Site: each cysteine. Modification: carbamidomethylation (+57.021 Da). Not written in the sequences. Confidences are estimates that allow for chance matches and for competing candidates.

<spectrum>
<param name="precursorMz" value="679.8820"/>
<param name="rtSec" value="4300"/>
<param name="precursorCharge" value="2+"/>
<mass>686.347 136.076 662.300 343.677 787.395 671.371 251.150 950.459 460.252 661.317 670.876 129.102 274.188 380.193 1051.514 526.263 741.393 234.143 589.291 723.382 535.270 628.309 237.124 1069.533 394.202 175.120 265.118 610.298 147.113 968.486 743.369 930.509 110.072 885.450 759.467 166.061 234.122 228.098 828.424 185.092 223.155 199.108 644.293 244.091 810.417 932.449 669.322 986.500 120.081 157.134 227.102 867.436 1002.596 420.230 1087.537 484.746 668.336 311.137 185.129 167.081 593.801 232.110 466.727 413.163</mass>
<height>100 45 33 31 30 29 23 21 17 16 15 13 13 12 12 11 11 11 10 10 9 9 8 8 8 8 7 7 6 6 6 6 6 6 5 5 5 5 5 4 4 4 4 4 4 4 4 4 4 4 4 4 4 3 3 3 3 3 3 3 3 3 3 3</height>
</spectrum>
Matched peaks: 147.113 -> y1 +K | 234.143 -> y2 +S | 759.467 -> y7 | 1002.596 -> y9 +DK | 244.091 -> b2 +QD | 129.102 -> y1-H2O | 670.876 -> precursor-H2O++ | 671.371 -> precursor-NH3++
Putative IDs: {"QDLDKGLELISK": "strong, 90%"}
Intensity explained: 13%; Cleavages seen: 5 of 11; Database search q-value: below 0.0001; Measured neutral mass: 1357.749 Da
Apparently also in the isolation window: LHEFTISGTTYTPEGEVR (3+, m/z 679.67): 175.120 -> y1 | 251.150 -> b2 | 274.188 -> y2 | 380.193 -> b3 | 460.252 -> y4 | 589.291 -> y5 | 628.309 -> b5 | 686.347 -> y6 | 741.393 -> b6 | 787.395 -> y7 | 828.424 -> b7 | 885.450 -> b8 | 950.459 -> y8 | 986.500 -> b9 | 1087.537 -> b10

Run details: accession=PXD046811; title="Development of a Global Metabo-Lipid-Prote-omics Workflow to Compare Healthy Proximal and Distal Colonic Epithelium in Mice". Material from Mus musculus was analysed. Proteins were subjected to digestion with trypsin. Spectra were acquired by HCD fragmentation; the instrument was Q Exactive HF-X.